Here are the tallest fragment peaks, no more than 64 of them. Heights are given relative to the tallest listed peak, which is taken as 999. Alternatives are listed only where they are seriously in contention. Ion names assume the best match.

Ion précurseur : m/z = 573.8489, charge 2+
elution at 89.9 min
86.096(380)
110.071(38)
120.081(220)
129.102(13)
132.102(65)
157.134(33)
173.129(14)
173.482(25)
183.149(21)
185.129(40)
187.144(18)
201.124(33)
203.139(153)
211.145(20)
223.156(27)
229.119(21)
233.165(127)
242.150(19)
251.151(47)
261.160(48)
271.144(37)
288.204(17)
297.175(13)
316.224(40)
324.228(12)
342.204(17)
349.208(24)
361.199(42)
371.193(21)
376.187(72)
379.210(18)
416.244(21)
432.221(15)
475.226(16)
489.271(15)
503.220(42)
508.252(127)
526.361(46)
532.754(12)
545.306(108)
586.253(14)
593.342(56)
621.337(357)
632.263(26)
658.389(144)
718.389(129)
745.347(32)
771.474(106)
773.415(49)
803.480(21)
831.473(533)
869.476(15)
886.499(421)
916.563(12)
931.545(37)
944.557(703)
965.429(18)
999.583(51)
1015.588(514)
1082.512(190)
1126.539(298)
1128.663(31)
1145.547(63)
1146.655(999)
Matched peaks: 132.10 (y1 +L) | 203.14 (y2 +A) | 316.22 (y3 +I) | 526.36 (y5 +PI) | 251.15 (b2 +HL) | 379.21 (b3 +Q) | 508.25 (b4 +E) | 621.34 (b5 +I) | 718.39 (b6 +P) | 831.47 (b7 +I) | 416.24 (b7++) | 944.56 (b8 +I) | 1015.59 (b9 +A) | 185.13 (y2-H2O) | 361.20 (b3-H2O) | 223.16 (a2) | 593.34 (a5) | 803.48 (a7) | 916.56 (a8) | 183.15 (int. IP-CO) | 211.15 (int. IP) | 242.15 (int. LQ) | 324.23 (int. IPI) | 371.19 (int. LQE) | 86.10 (imm. L/I) | 110.07 (imm. H)
Candidate peptides: {"HLQEIPIIAL": "very high"}
Elemental formula: C54H91N13O14 | Calculated monoisotopic mass: 1145.6808 Da | Bond coverage: 8 of 9 | Protein match: E3 ubiquitin-protein ligase HERC2 (HERC2, O95714) | Protein's organism: Homo sapiens | Order not fixed by the main ion series: H1-L2

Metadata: The sample originates from Homo sapiens. Sample conditions: run type: fraction series; strain: SK-N-MC expressing HLA-A*02:01; material: cells; health: Ewing sarcoma; treatment: untreated; extract: HLA class I peptides (bb7.2 immunoprecipitation); fraction: 7. The peptides under study were measured in the absence of a protease digestion step. What were the spectra measured on? Orbitrap Fusion.